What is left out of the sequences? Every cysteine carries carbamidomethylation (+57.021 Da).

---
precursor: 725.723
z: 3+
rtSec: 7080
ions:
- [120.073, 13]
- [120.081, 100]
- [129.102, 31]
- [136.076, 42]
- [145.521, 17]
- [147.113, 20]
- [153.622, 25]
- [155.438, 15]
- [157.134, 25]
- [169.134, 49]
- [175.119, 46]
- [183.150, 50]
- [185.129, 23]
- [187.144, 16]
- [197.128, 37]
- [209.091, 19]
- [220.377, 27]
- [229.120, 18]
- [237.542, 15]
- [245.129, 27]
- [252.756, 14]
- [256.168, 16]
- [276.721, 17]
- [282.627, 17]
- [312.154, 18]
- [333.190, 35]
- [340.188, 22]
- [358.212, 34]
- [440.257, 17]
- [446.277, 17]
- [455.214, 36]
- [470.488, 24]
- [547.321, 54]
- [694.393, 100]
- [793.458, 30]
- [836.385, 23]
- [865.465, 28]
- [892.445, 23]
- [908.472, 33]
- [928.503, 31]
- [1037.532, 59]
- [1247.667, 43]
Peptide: PVDKPFLMPIEDVFTITGR (99%)
Mods: none
Molecular formula: C101H159N23O28S
Monoisotopic mass: 2174.1446 Da
Explained intensity: 60%
Backbone bonds with an ion: 12 of 18
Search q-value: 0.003
Observed mass: 2174.147 Da
Residues the ladder does not order: P1-V2, P5-M8, P9-I10, T17-G18
Fragment ions: {"Imm-F": 120.081, "a2": 169.134, "y1": 175.119, "b2": 197.128, "int(PF)": 245.129, "b3": 312.154, "y3": 333.190, "int(PIE)": 340.188, "int(PFL)": 358.212, "b4": 440.257, "y4": 446.277, "int(PIED)": 455.214, "y5": 547.321, "y6": 694.393, "y7": 793.458, "y8": 908.472, "b8": 928.503, "y9": 1037.532, "y11": 1247.667}

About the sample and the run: Sample conditions: organism: Clostridium kluyveri-dominated enrichment culture; material: cell pellet; medium: mineral medium. Peptides were produced with trypsin as the protease. Peptides were fragmented with HCD and the spectra were recorded on Q Exactive.